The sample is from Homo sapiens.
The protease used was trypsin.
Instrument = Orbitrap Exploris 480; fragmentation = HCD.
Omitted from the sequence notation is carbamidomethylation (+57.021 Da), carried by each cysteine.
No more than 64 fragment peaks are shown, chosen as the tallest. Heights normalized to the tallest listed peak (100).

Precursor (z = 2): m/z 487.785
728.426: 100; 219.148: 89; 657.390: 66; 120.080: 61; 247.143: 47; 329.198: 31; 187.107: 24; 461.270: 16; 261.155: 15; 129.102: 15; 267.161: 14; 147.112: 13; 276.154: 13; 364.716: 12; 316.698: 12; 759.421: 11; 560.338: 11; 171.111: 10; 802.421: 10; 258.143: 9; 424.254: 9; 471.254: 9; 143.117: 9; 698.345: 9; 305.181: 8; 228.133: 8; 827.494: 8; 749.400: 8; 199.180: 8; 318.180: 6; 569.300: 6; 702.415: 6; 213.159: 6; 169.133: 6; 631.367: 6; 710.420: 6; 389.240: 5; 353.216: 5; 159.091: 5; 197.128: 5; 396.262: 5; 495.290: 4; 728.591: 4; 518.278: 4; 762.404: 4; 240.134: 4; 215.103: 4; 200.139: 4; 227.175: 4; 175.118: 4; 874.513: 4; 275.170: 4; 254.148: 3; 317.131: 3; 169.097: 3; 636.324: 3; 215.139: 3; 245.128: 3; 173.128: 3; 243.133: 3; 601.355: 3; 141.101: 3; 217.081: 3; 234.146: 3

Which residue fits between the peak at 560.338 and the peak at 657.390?
The gap amounts to 97.052; the matching residue is proline (P) at residue mass 97.053.

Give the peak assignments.
120.08 imm F, 129.10 y1-H2O, 141.10 internal AP-CO, 143.12 internal VA-CO, 147.11 y1, 169.10 internal AP, 169.13 internal PV-CO, 171.11 internal VA, 197.13 internal PV, 219.15 a2, 228.13 internal GVA, 234.15 y2, 240.13 internal VAS-H2O, 247.14 b2, 254.15 internal PVG, 258.14 internal VAS, 305.18 y3, 318.18 b3, 329.20 y7 2+, 353.22 internal PVGV, 364.72 y8 2+, 424.25 internal PVGVA, 461.27 y5, 560.34 y6, 657.39 y7, 710.42 y8-H2O, 728.43 y8, 827.49 y9

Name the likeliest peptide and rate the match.
FVAPVGVASK
Reliability: confident, 99%

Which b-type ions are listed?
b2 and b3.

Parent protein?
Ladinin-1 (LAD1, O00515), residues 432 to 441.